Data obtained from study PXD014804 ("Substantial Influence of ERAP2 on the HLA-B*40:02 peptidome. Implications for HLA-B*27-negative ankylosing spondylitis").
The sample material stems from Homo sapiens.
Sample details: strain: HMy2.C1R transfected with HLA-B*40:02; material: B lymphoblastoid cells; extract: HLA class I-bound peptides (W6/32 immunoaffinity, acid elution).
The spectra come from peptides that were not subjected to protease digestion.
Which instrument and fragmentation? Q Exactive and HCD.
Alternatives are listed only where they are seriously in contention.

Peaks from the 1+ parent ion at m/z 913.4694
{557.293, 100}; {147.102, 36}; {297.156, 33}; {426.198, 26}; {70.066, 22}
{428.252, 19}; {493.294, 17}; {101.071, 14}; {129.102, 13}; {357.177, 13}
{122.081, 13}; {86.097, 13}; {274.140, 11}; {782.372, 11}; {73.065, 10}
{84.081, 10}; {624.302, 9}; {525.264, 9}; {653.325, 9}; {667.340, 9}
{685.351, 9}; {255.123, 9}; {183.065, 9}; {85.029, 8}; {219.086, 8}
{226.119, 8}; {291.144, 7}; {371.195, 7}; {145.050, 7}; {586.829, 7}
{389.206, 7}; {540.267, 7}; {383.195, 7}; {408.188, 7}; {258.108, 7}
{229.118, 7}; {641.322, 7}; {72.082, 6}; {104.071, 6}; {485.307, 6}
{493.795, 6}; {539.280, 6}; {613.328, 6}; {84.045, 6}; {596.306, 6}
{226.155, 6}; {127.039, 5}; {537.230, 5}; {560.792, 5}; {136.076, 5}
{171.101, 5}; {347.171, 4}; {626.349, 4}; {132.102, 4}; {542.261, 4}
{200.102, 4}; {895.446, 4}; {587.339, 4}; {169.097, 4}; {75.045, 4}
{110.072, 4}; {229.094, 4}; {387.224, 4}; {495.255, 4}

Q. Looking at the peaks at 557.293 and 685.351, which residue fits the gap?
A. gap=128.058; residue=glutamine (Q); residue mass=128.059

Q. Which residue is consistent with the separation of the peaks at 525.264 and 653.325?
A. The step is 128.061; glutamine (Q) has residue mass 128.059 and matches it.

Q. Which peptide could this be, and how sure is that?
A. VEQPAQEL (highly likely, 90%)

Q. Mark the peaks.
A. [(70.066, "immonium P"), (72.082, "immonium V"), (84.045, "immonium E-H2O"), (86.097, "immonium L/I"), (101.071, "immonium Q"), (132.102, "y1"), (229.118, "b2"), (297.156, "internal QPA"), (357.177, "b3"), (371.195, "y3-H2O"), (389.206, "y3"), (426.198, "internal EQPA"), (525.264, "b5"), (539.280, "y5-H2O"), (540.267, "y5-NH3"), (557.293, "y5"), (653.325, "b6"), (667.340, "y6-H2O"), (685.351, "y6"), (782.372, "b7"), (895.446, "precursor-H2O")]

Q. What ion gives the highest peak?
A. Assignment for m/z 557.293: y5, i.e. the last 5 residues (PAQEL), charge 1+.

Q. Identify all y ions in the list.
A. y1, y3, y5 and y6.